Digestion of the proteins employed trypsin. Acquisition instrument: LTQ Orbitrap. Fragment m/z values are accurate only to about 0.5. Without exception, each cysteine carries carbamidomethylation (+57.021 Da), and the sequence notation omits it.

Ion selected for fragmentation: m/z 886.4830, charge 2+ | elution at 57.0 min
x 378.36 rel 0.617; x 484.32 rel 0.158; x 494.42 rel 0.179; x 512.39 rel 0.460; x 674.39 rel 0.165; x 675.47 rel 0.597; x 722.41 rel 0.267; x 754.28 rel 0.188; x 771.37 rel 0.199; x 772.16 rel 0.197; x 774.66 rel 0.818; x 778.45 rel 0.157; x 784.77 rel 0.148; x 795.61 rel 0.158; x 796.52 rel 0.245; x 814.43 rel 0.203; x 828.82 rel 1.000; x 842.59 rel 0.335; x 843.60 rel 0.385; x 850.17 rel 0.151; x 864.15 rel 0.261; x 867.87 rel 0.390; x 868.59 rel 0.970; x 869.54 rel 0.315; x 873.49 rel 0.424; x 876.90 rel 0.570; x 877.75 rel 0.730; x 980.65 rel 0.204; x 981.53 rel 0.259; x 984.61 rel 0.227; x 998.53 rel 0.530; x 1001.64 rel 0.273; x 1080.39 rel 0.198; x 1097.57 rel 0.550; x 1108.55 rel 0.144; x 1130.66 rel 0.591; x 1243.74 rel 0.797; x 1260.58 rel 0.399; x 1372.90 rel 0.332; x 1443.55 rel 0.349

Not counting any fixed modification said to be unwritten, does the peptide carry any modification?
Yes. Modification(s): a heavy SILAC label on K12 and a heavy SILAC label on K15.

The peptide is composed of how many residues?
Residues: 15.

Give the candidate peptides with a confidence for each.
* DNVAELEQVVYK(+6.02)PQK(+6.02), 0.99

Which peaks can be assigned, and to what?
378.36: y3; 494.42: y4-H2O; 512.39: y4; 675.47: y5; 722.41: y12^2+; 754.28: b7-NH3; 771.37: b7; 774.66: y6; 873.49: y7; 877.75: prec-H2O^2+; 981.53: b9-NH3; 984.61: y8-NH3; 998.53: b9; 1001.64: y8; 1097.57: b10; 1130.66: y9; 1243.74: y10; 1260.58: b11; 1372.90: y11

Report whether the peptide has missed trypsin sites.
Count: 0.

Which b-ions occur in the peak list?
b7, b9, b10 and b11.